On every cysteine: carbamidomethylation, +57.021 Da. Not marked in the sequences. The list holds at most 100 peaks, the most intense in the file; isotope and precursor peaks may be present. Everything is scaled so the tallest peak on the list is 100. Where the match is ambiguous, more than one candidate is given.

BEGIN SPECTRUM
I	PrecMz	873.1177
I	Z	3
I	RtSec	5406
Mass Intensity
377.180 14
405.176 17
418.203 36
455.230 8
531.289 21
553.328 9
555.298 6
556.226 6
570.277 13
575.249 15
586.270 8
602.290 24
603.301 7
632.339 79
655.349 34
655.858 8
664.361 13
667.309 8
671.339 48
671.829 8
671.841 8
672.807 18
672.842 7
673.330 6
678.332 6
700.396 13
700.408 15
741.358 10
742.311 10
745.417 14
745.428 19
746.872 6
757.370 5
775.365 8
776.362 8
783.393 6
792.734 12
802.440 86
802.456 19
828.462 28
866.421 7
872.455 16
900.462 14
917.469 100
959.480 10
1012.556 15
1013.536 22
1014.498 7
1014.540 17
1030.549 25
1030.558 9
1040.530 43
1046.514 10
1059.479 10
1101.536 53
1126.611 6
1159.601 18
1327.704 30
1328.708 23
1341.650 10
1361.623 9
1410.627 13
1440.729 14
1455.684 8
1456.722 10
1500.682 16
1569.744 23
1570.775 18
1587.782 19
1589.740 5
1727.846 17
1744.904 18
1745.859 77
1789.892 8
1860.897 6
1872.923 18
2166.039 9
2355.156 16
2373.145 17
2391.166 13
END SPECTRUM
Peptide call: LLPQTFQGGALNSMEIDGLTLDAGR
Confidence: 99%
Lower-ranked matches: none in contention
PTMs: none
Chemical formula: C113H185N31O38S
Calculated mass: 2616.3218 Da
Mass error: +3.6 ppm
Matched intensity: 50%
What each peak is: 377.18: int. QTF; 418.20: y4+; 531.29: y5+; 553.33: b5+; 602.29: int. PQTFQ; 632.34: y6+; 700.41: b6+; 745.42: y7+; 802.44: y8+; 828.46: b7+; 917.47: y9+; 959.48: y19++; 1012.56: y10-H2O+; 1013.54: b10+; 1014.54: b10+ 13C; 1030.55: y10+; 1126.61: b11+; 1159.60: y11+; 1327.70: b13+; 1328.71: b13+ 13C; 1440.73: b14-H2O+; 1569.74: b15-H2O+; 1570.78: b15-NH3+; 1587.78: b15+; 1789.89: y18+; 1872.92: b18+; 2166.04: y21+; 2373.15: y23-H2O+; 2391.17: y23+

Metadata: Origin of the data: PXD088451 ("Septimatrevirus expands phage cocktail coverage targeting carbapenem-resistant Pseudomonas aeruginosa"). The protease here was trypsin. For these measurements the instrument was timsTOF HT.